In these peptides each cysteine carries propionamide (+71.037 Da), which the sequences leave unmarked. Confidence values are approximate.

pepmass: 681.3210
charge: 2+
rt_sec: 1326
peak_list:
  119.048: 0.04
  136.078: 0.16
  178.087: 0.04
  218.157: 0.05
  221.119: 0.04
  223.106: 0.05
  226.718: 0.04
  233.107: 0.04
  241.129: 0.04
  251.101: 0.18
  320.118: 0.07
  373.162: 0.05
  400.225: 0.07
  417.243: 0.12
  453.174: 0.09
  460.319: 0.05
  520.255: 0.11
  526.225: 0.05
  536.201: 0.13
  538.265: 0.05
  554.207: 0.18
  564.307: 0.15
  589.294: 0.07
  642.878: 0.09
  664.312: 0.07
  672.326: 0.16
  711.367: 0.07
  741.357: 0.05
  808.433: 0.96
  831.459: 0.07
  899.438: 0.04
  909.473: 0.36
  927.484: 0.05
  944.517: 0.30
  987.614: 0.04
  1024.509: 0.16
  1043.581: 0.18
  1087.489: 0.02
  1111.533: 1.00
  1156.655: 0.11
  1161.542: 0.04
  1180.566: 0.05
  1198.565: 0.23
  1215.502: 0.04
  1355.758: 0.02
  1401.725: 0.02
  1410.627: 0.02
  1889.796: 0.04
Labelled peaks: [(417.24, "y4"), (564.31, "y5 +F"), (711.37, "y6 +F"), (808.43, "y7 +P"), (909.47, "y8 +T"), (1024.51, "y9 +D"), (1111.53, "y10 +S"), (1198.57, "y11 +S"), (251.10, "b2 +YS"), (554.21, "b5 +SDT"), (1215.50, "b11"), (400.23, "y4-NH3"), (1180.57, "y11-H2O"), (320.12, "b3-H2O"), (536.20, "b5-H2O"), (223.11, "a2"), (672.33, "precursor-H2O²⁺"), (520.26, "internal PFFQ"), (136.08, "Imm-Y")]
Leading candidate: YSSDTPFFQAAK
Reliability: secure
Modified residues: none
Theoretical neutral mass: 1360.6299 Da
Intensity explained: 70%
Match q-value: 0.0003
Source protein: Nebulin (NEB, A0A8C4F039)
Protein positions: 5112-5123

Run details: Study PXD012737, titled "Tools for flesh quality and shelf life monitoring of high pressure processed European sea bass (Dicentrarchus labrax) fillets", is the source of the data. Species sampled: Dicentrarchus labrax. The sample: run type: pooled QC. Proteolysis: trypsin. Instrument = TripleTOF 5600.